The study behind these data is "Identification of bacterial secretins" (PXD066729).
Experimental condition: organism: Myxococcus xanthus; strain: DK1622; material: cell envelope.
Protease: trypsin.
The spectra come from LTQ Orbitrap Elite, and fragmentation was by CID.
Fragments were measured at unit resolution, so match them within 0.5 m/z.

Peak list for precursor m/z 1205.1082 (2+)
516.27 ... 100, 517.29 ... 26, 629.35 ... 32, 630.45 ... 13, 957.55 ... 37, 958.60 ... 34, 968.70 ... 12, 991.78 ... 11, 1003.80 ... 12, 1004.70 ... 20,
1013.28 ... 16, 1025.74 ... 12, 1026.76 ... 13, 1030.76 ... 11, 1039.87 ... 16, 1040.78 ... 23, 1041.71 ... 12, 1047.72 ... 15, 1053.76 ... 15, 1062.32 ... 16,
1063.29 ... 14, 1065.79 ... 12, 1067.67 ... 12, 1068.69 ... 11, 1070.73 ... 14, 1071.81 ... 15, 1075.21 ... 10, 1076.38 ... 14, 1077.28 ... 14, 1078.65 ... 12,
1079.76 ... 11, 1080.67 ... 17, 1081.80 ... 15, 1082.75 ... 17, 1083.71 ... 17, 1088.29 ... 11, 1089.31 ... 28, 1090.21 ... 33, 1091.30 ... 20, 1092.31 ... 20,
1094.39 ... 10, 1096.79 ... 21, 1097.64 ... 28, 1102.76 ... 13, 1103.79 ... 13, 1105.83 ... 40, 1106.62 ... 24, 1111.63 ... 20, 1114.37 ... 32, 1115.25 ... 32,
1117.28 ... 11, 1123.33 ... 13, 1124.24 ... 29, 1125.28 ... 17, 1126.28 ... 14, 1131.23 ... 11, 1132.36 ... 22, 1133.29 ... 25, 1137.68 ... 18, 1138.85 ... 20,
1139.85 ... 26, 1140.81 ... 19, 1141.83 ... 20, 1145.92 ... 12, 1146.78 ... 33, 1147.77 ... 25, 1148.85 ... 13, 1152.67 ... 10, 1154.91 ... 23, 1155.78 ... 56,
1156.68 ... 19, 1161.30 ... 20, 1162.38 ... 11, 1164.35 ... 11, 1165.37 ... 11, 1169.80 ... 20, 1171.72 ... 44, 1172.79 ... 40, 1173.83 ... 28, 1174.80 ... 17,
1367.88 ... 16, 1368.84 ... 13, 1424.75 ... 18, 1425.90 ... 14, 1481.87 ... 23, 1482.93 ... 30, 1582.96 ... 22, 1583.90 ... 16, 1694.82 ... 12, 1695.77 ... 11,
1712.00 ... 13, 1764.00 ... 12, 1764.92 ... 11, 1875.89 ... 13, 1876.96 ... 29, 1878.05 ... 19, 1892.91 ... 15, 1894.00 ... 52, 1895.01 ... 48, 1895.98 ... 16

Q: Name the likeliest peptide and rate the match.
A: QAGQGQEGATGGPVTLSQIIPDER
Confidence: 99%

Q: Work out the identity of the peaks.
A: 516.27 (y4) | 629.35 (y5) | 957.55 (y8) | 1070.73 (y9) | 1171.72 (y10) | 1367.88 (y12) | 1424.75 (y13) | 1481.87 (y14) | 1582.96 (y15) | 1013.28 (y20++) | 1105.83 (y22++) | 1894.00 (b20) | 1875.89 (b20-H2O) | 1876.96 (b20-NH3) | 517.29 (y4 13C) | 630.45 (y5 13C) | 1172.79 (y10 13C) | 1368.84 (y12 13C) | 1425.90 (y13 13C) | 1583.90 (y15 13C) | 1878.05 (b20-NH3 13C) | 1895.01 (b20 13C)

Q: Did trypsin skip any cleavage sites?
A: Zero.

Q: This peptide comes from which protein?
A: General secretion pathway protein D (gspD, Q1D9E0, Myxococcus xanthus), residues 283 to 306.

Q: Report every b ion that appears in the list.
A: b20.